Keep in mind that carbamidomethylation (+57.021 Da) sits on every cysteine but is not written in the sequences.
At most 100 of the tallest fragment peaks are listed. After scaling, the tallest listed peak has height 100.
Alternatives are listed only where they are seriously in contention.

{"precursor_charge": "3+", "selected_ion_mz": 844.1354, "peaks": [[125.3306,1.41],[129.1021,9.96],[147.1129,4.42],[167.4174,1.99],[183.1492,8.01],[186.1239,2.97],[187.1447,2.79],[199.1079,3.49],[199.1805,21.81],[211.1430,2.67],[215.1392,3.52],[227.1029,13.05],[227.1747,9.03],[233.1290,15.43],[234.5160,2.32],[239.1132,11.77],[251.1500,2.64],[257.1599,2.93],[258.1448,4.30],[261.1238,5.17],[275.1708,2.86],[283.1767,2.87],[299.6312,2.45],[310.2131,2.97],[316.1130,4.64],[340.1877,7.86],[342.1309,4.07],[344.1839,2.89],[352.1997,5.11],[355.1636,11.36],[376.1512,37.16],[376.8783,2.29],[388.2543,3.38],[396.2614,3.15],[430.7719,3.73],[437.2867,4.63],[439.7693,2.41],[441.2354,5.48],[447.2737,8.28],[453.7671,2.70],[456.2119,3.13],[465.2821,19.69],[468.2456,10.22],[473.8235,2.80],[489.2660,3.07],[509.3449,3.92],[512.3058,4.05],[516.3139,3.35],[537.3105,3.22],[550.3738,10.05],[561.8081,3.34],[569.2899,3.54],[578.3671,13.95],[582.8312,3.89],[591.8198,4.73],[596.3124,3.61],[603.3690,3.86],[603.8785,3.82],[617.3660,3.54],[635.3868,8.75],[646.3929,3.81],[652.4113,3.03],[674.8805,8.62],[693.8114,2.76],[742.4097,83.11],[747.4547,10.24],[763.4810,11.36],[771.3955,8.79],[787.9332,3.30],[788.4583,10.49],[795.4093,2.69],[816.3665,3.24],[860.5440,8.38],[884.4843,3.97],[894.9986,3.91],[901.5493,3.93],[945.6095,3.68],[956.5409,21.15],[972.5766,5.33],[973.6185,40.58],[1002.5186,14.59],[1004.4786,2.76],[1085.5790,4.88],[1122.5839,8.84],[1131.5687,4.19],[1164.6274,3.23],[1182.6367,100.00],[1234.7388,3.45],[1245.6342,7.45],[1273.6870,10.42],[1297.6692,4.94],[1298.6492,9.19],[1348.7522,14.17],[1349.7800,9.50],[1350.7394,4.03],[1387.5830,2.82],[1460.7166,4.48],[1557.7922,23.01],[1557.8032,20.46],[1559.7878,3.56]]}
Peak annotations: 147.1129 (y1 +K), 275.1708 (y2 +Q), 388.2543 (y3 +L), 516.3139 (y4 +Q), 742.4097 (y6 +PE), 956.5409 (y8 +LT), 1085.5790 (y9 +E), 1182.6367 (y10 +P), 591.8198 (y10²⁺), 1297.6692 (y11 +D), 1460.7166 (y12 +Y), 1557.7922 (y13 +P), 227.1747 (b2 +LI), 465.2821 (b4 +TH), 578.3671 (b5 +L), 635.3868 (b6 +G), 763.4810 (b7 +K), 860.5440 (b8 +P), 430.7719 (b8²⁺), 973.6185 (b9 +I), 617.3660 (b11²⁺ +PY), 1348.7522 (b12 +D), 674.8805 (b12²⁺), 787.9332 (b14²⁺ +PE), 894.9986 (b16²⁺ +LT), 129.1021 (y1-H2O), 257.1599 (y2-H2O), 258.1448 (y2-NH3), 1164.6274 (y10-H2O), 310.2131 (b3-H2O), 447.2737 (b4-H2O), 199.1805 (a2), 437.2867 (a4), 550.3738 (a5), 183.1492 (internal PI-CO), 186.1239 (internal GK), 187.1447 (internal IT-CO), 199.1079 (internal TP), 211.1430 (internal PI), 215.1392 (internal IT), 227.1029 (internal PE), 233.1290 (internal PY-CO), 239.1132 (internal TH), 251.1500 (internal HL), 261.1238 (internal PY), 283.1767 (internal GKP), 340.1877 (internal PEL), 342.1309 (internal DPE), 344.1839 (internal ELT), 352.1997 (internal ITH), 355.1636 (internal PEQ), 376.1512 (internal PYD), 396.2614 (internal LGKP), 441.2354 (internal PELT), 456.2119 (internal TPEQ), 468.2456 (internal PEQL)
Call: LITHLGKPIPYDPELTPEQLQK
ID confidence: 0.99
Precursor mass error: +0.0 ppm
Intensity explained: 74%
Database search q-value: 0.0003
Measured neutral mass: 2529.384 Da

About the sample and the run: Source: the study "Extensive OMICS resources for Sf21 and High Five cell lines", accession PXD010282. Species in the dataset: Spodoptera frugiperda and Trichoplusia ni. Sample details: strain: High Five; material: cells; extract: tryptic peptides, high pH reversed-phase prefractionated; method: MaxQuant Andromeda peak list, HCD FTMS. Enzyme used for proteolysis: trypsin. Fragment m/z values are singly charged equivalents where a charge could be assigned, and as recorded otherwise.